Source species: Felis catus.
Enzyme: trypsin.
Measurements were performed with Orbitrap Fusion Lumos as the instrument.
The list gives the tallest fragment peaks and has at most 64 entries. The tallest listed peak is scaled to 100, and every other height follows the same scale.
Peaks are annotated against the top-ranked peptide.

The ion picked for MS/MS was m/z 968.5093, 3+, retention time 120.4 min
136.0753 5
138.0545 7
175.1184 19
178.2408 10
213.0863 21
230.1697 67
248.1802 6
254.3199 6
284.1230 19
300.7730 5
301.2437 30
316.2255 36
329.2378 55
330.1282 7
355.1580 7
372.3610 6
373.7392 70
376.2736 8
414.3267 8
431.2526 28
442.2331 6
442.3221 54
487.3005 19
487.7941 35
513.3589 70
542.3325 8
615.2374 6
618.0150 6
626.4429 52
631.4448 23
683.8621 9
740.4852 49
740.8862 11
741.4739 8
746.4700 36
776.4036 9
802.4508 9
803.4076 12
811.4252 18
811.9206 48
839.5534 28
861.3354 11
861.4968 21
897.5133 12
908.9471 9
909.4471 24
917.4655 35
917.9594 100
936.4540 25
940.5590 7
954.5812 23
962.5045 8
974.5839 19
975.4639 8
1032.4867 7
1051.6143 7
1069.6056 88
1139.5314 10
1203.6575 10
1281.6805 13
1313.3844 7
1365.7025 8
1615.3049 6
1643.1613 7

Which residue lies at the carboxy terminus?
Residue: arginine (R).

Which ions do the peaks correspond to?
y1 +R: 175.1184
y3 +VK[TMT6plex]: 631.4448
y3++: 316.2255
y4 +D: 746.4700
y4++: 373.7392
y5 +N[Deamidated]: 861.4968
y5++: 431.2526
y6 +I: 974.5839
y6++: 487.7941
y8 +ND: 1203.6575
y9++ +Y: 683.8621
y10++ +N: 740.8862
y11++ +A: 776.4036
y12++ +A: 811.9206
y14++ +PD: 917.9594
y15++ +D: 975.4639
y18++ +NVD: 1139.5314
b1 +[TMT6plex]-V: 329.2378
b2 +I: 442.3221
b3 +A: 513.3589
b4 +I: 626.4429
b5 +N: 740.4852
b6 +V: 839.5534
b7 +D: 954.5812
b8 +D: 1069.6056
b10 +PD: 1281.6805
y12-NH3++: 803.4076
y14-H2O++: 908.9471
y14-NH3++: 909.4471
a1: 301.2437
a2: 414.3267
parent-H2O+++: 962.5045
int. DP: 213.0863
int. PDA: 284.1230
int. VDD: 330.1282
int. PDAA: 355.1580
imm. Y: 136.0753
cleaved tag: 230.1697

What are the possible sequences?
#1 [TMT6plex]-VIAINVDDPDAANYNDIN[Deamidated]DVK[TMT6plex]R, high, 99%

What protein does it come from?
inorganic diphosphatase (PPA1, A0ABI7YW96), residues 156 to 177.

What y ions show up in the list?
y1, y3, y4, y5, y6, y8, y9, y10, y11, y12, y14, y15 and y18.

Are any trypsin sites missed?
1, located after K21.

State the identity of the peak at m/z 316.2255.
The peak at m/z 316.2255 comes from y3++, that is, the last 3 residues (VKR), charge 2+.